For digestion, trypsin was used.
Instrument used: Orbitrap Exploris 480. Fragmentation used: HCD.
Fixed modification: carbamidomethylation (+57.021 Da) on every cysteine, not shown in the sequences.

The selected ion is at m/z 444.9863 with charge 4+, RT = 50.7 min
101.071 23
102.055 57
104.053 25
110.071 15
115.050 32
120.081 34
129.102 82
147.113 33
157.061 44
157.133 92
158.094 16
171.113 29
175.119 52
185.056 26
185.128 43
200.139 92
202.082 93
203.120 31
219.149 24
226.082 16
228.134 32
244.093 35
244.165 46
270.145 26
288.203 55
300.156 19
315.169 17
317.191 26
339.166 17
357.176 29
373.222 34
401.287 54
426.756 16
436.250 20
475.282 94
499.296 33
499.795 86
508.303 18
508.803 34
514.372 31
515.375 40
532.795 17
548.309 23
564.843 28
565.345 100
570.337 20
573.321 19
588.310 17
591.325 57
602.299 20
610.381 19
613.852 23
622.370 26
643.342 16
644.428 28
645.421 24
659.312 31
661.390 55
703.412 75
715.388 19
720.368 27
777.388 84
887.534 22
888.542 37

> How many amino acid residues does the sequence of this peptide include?
15 residues long.

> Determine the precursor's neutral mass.
1775.916 Da, i.e. (m/z − 1.00728) × 4.

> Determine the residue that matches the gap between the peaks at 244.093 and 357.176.
Gap: 113.083 | Match: leucine or isoleucine (L/I) | Residue mass: 113.084

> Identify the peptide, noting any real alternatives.
1) ENIVEQDPLEHGIRK 99%

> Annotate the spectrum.
imm. Q	101.071
a1	102.055
imm. H	110.071
y1-H2O	129.102
y1	147.113
y3-NH3++	200.139
b2-H2O	226.082
b2	244.093
y8+++	317.191
b3-H2O	339.166
b3	357.176
y7++	426.756
y8++	475.282
y9++	532.795
y10-NH3++	588.310
y5	610.381

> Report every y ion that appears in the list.
y1, y5, y7, y8 and y9.

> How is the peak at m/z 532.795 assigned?
m/z 532.795 = y9++; the last 9 residues (DPLEHGIRK), charge 2+.

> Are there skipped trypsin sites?
After R14; 1 in total.